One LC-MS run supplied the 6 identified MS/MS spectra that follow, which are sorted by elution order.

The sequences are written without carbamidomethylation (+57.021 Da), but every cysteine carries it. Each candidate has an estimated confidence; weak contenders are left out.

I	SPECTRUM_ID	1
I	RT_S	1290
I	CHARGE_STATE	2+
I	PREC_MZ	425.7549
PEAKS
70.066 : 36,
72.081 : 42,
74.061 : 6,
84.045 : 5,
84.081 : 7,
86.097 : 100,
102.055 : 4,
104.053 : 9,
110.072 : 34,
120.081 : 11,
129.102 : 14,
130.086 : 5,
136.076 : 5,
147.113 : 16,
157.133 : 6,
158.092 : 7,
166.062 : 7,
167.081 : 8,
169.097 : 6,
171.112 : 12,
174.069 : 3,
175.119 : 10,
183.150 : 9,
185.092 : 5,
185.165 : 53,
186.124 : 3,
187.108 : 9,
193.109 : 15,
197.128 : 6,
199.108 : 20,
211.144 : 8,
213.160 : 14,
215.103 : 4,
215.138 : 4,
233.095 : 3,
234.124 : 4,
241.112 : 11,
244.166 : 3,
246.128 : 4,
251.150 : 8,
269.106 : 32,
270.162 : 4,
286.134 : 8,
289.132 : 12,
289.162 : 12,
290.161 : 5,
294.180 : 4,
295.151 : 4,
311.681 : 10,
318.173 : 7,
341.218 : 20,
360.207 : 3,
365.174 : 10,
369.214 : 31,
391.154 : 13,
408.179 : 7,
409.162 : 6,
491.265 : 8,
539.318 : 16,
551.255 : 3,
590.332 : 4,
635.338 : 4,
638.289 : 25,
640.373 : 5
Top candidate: LPTPTPPK
Match confidence: confident, 99%
Mods: none
Bond coverage: 6 of 7
Source protein: Moesin/ezrin/radixin homolog 1 (PSYICH_LOCUS12471, A0A9P0D1A4)
Neutral mass: 849.495 Da
Identified fragments: Imm-P 70.066 | Imm-T 74.061 | Imm-K-NH3 84.081 | Imm-L/I 86.097 | y1-H2O 129.102 | y1-NH3 130.086 | y1 147.113 | a2 183.150 | b2 211.144 | y2 244.166 | y5++ 270.162 | b3-H2O 294.180 | y6-H2O++ 311.681 | y3 341.218 | y7-H2O++ 360.207 | y7++ 369.214 | y5 539.318 | y6 640.373

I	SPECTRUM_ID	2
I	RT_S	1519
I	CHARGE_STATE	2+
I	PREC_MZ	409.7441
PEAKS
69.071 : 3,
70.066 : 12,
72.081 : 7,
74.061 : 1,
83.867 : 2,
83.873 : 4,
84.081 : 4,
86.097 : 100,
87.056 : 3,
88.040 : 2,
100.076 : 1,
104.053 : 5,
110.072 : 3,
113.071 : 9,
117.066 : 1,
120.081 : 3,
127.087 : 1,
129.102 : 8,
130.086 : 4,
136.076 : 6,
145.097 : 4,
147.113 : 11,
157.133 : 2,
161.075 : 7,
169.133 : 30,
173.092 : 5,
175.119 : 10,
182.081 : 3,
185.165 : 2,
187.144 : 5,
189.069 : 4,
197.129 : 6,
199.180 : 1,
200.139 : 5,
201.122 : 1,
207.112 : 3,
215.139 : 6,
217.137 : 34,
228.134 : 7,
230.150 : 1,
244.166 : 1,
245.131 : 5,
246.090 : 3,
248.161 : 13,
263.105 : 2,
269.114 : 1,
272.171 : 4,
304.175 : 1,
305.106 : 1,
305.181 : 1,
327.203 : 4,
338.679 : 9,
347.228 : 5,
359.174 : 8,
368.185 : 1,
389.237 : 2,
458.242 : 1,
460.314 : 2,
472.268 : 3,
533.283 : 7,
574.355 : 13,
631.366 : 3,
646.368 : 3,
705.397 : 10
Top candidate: IMNLVTK
Match confidence: confident, 99%
Mods: none
Bond coverage: 6 of 6
Source protein: STI1 domain-containing protein (PSYICH_LOCUS5181, A0A9P0CQ41)
Neutral mass: 817.474 Da
Identified fragments: Imm-V 72.081 | Imm-T 74.061 | Imm-K-NH3 84.081 | Imm-L/I 86.097 | Imm-N 87.056 | Imm-M 104.053 | y1-H2O 129.102 | y1-NH3 130.086 | y1 147.113 | internal NL-CO 200.139 | internal VT 201.122 | a2 217.137 | internal NL 228.134 | y2-H2O 230.150 | b2 245.131 | internal MN 246.090 | y2 248.161 | internal NLV 327.203 | y3 347.228 | b3 359.174 | internal MNLV 458.242 | y4 460.314 | y5 574.355 | y6 705.397

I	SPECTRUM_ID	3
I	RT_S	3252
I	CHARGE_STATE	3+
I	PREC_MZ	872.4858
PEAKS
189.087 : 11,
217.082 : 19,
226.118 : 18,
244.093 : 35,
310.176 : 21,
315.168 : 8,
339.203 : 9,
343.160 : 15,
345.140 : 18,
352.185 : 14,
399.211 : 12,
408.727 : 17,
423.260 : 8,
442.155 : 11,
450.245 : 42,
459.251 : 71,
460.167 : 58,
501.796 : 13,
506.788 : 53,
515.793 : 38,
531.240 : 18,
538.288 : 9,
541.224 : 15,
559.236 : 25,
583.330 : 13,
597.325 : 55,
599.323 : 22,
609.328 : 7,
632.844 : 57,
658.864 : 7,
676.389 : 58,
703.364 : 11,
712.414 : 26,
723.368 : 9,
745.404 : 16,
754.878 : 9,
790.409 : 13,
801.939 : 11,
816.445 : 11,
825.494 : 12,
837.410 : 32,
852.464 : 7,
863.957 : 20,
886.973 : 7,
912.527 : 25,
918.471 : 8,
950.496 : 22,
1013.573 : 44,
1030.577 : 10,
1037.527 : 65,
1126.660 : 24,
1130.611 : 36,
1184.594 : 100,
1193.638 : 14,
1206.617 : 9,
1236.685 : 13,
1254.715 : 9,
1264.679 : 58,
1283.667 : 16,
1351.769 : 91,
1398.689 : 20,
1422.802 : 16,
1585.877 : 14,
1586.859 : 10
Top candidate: RPQSPHLTIYAPQLTSLLSISHR
Match confidence: confident, 99%
Mods: none
Bond coverage: 14 of 22
Source protein: Succinate dehydrogenase cytochrome b560 subunit, mitochondrial (PSYICH_LOCUS14747, A0A9P0D929)
Neutral mass: 2614.436 Da
Identified fragments: internal TS 189.087 | internal PQ 226.118 | internal PQL 339.203 | b6++ 352.185 | y3 399.211 | b7++ 408.727 | b8-H2O++ 450.245 | b8++ 459.251 | b9-H2O++ 506.788 | b9++ 515.793 | b10++ 597.325 | y5 599.323 | b11++ 632.844 | y12++ 676.389 | b6 703.364 | y6 712.414 | b13++ 745.404 | b14++ 801.939 | b7 816.445 | y7 825.494 | b15++ 852.464 | b16-H2O++ 886.973 | y8 912.527 | y9 1013.573 | b9 1030.577 | y10 1126.660 | b10 1193.638 | a11 1236.685 | y11 1254.715 | b11 1264.679 | y12 1351.769 | y13 1422.802 | y14 1585.877

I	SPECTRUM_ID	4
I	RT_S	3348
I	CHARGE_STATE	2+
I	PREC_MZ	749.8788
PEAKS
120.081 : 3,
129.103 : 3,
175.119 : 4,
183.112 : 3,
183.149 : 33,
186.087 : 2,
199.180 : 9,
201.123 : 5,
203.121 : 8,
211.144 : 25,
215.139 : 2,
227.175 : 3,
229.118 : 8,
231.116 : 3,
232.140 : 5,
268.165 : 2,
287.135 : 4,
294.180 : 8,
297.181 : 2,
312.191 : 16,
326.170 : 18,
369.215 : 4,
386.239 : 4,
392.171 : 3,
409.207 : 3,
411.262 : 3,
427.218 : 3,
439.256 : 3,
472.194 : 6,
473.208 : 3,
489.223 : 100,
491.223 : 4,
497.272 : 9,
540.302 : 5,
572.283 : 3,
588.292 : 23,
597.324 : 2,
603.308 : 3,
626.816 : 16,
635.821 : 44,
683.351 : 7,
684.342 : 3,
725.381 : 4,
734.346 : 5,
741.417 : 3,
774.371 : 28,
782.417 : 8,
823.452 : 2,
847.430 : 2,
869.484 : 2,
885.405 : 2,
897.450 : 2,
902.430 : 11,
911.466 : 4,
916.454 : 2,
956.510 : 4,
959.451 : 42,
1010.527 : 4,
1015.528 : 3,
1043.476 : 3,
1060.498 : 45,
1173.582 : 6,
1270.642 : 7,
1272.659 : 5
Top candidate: LDPLTGQWVPCGR
Match confidence: confident, 99%
Mods: only the fixed ones
Bond coverage: 11 of 12
Source protein: non-specific serine/threonine protein kinase (PSYICH_LOCUS4557, A0A9P0CR31)
Neutral mass: 1497.743 Da
Identified fragments: y1 175.119 | internal PL-CO 183.149 | internal GQ 186.087 | a2 201.123 | internal PL 211.144 | internal LT 215.139 | b2 229.118 | y2 232.140 | internal TGQ 287.135 | internal PLT-H2O 294.180 | internal PLT 312.191 | b3 326.170 | internal PLTG 369.215 | y3 392.171 | a4 411.262 | internal DPLT 427.218 | b4 439.256 | y4-NH3 472.194 | y4 489.223 | internal PLTGQ 497.272 | b5 540.302 | y5 588.292 | b6 597.324 | y11-H2O++ 626.816 | y11++ 635.821 | internal PLTGQW 683.351 | b7 725.381 | y6 774.371 | y7-NH3 885.405 | y7 902.430 | b8 911.466 | y8 959.451 | b9 1010.527 | y9-NH3 1043.476 | y9 1060.498 | y10 1173.582 | y11 1270.642

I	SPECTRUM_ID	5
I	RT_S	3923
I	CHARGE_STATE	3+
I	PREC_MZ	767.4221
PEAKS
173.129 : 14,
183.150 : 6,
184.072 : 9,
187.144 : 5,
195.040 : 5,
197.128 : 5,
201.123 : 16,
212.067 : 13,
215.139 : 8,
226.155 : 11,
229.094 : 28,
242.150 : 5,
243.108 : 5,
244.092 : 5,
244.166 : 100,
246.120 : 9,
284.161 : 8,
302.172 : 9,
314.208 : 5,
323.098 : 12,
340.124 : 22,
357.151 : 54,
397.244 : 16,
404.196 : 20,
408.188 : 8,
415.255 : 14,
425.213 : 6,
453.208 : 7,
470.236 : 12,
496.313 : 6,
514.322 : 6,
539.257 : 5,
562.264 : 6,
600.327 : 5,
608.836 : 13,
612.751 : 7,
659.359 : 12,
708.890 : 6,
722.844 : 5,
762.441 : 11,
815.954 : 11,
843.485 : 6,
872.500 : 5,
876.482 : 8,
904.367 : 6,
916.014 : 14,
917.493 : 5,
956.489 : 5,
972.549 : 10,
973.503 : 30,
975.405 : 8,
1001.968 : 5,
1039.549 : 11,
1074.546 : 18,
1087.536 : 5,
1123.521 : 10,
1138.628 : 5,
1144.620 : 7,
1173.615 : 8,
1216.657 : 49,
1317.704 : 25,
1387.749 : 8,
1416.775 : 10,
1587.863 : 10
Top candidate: NNQISLTLVTPFEGLSVKDPK
Match confidence: confident, 99%
Mods: none
Bond coverage: 10 of 20
Source protein: Apolipophorin (PSYICH_LOCUS3168, A0A9P0CET2)
Neutral mass: 2299.244 Da
Identified fragments: internal IS-CO 173.129 | internal LT-CO 187.144 | internal LT-H2O 197.128 | internal IS 201.123 | b2-NH3 212.067 | internal LT 215.139 | y2-H2O 226.155 | b2 229.094 | internal QI 242.150 | internal NQ 243.108 | y2 244.166 | internal SLT-H2O 284.161 | internal SLT 302.172 | internal ISL 314.208 | b3-NH3 340.124 | b3 357.151 | internal ISLT 415.255 | b4-NH3 453.208 | b4 470.236 | b5-H2O 539.257 | y11++ 608.836 | y12++ 659.359 | y13++ 708.890 | y15++ 815.954 | y8 843.485 | y16++ 872.500 | y17++ 916.014 | y11 1216.657 | y12 1317.704 | y13 1416.775

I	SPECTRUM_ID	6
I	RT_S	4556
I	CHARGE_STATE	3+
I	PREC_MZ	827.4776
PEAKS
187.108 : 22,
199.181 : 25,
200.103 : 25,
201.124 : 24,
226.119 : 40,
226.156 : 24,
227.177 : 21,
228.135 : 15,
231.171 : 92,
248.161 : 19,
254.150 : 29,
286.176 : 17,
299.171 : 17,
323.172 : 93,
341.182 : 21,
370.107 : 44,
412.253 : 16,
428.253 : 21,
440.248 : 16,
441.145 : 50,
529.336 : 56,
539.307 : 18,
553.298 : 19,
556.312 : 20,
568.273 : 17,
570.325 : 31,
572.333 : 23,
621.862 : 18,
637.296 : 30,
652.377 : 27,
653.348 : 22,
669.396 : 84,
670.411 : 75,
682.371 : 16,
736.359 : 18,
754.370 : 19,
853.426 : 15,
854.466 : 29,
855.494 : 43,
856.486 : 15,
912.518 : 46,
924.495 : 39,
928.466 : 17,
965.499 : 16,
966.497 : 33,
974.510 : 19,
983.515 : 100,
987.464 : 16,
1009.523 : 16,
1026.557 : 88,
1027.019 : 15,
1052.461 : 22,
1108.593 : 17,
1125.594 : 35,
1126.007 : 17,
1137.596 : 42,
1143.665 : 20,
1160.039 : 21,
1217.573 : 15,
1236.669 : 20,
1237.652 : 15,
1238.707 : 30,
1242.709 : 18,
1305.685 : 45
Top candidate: AQKLLNYLAQVLVNGPQTPLATK
Match confidence: fairly confident, 90%
Mods: none
Bond coverage: 8 of 22
Source protein: Pyruvate carboxylase (PSYICH_LOCUS11609, A0A9P0CYZ9)
Neutral mass: 2479.411 Da
Identified fragments: b2 200.103 | y2 248.161 | internal LAT 286.176 | internal AQV 299.171 | internal LAQV 412.253 | y8++ 428.253 | y5 529.336 | b10++ 572.333 | b11++ 621.862 | y13++ 669.396 | y8 855.494 | y9 912.518 | y10-NH3 1009.523 | y10 1026.557 | y11-NH3 1108.593 | b10 1143.665 | y12 1238.707 | b11 1242.709

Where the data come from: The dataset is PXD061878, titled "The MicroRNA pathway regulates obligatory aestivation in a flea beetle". The sample originates from Psylliodes chrysocephalus. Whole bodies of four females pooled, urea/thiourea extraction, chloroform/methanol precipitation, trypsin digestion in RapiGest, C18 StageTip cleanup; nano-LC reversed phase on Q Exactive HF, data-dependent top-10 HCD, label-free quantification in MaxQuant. Sample conditions: material: whole body, adult females (pool of 4). The digest was prepared with trypsin. The method of fragmentation was HCD.